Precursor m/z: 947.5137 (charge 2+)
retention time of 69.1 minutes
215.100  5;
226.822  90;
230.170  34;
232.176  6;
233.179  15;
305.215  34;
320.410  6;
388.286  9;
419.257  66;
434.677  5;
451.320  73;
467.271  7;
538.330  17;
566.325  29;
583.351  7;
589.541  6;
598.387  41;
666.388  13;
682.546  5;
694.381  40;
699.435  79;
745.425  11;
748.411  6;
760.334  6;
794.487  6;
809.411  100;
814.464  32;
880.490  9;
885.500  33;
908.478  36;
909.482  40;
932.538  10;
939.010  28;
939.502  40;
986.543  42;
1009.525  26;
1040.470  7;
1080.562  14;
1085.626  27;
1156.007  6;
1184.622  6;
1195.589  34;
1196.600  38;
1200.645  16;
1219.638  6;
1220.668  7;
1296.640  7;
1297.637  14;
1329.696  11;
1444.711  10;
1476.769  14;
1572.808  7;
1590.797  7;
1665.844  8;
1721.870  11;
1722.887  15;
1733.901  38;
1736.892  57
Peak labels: {"y1 +K(+304.21)": 451.320, "y2 +F": 598.387, "y3 +T": 699.435, "y4 +D": 814.464, "y5 +A": 885.500, "y6 +T": 986.543, "y8 +DV": 1200.645, "b1 +(+304.21)-N": 419.257, "b2 +F": 566.325, "b3 +Q": 694.381, "b4 +D": 809.411, "b5 +V": 908.478, "b6 +T": 1009.525, "b7 +A": 1080.562, "b8 +D": 1195.589, "b9 +T": 1296.640, "a2": 538.330, "a3": 666.388, "a5": 880.490, "intact tag": 305.215, "b5 iso1": 909.482, "b8 iso1": 1196.600}
Putative peptide: (+304.21)-NFQDVTADTFK(+304.21) 99%
Mods: a TMTpro tag on the N-terminus and a TMTpro tag on K11 | Formula: C73[13C]14H134N16[15N]4O26 | Monoisotopic mass: 1893.0129 Da | From protein: Uncharacterized protein (Bd2386, Q6MKK2) | Species: Bdellovibrio bacteriovorus

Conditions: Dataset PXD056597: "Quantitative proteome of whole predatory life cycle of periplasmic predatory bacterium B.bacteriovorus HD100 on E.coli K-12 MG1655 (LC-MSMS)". In terms of species, the sample is from Bdellovibrio bacteriovorus HD100. The proteins had been digested by trypsin. Data were collected on Orbitrap Fusion Lumos.